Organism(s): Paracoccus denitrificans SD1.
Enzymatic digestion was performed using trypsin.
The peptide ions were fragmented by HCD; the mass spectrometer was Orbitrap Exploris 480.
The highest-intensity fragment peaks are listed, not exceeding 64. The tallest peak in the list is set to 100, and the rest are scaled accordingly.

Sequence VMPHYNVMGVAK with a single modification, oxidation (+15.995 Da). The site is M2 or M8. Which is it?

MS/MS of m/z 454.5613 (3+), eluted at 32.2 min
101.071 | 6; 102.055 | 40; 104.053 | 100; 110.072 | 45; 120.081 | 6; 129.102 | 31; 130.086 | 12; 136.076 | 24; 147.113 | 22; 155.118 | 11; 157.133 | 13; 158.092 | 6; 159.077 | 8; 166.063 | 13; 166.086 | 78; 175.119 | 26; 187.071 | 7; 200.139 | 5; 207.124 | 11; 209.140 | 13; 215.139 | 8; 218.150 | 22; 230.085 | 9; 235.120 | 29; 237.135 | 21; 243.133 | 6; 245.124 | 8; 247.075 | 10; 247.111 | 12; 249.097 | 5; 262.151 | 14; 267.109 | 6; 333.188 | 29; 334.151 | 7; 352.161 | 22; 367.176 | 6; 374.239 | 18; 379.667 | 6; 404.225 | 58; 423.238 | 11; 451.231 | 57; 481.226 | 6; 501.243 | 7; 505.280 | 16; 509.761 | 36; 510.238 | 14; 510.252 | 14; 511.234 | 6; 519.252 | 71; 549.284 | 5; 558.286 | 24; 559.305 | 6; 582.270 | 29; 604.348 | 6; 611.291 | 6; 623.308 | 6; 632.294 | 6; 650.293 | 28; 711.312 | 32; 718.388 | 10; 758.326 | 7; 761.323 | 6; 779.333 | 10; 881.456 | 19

The ion evidence from y9^2 at 509.761, y10^2 at 558.286 and y8 at 881.456 matches a modified M2 and not a modification on M8. VM(+15.99)PHYNVMGVAK, modified at M2.

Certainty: confident, 99%
Ions assigned: y1 +K 147.113; y2 +A 218.150; y4 +GV 374.239; y5 +M 505.280; y6 +V 604.348; y7 +N 718.388; y8 +Y 881.456; y9^2 +H 509.761; y10^2 +P 558.286; b2 +VM(+15.99) 247.111; b4 +PH 481.226; b6 +YN 758.326; b6^2 379.667; y1-H2O 129.102; y1-NH3 130.086; y2-H2O 200.139; y9-NH3^2 501.243; int(PHYNV) 611.291; M immonium 104.053; H immonium 110.072; Y immonium 136.076
Apparently also in the isolation window: HVDVMEMDAASR, 3+, precursor 454.20. Ions: y1 175.119; b2 237.135; y2 262.151; y3 333.188; b3 352.161; y4 404.225; b4 451.231; y5 519.252; b5 582.270; y6 650.293; b6 711.312; y7 779.333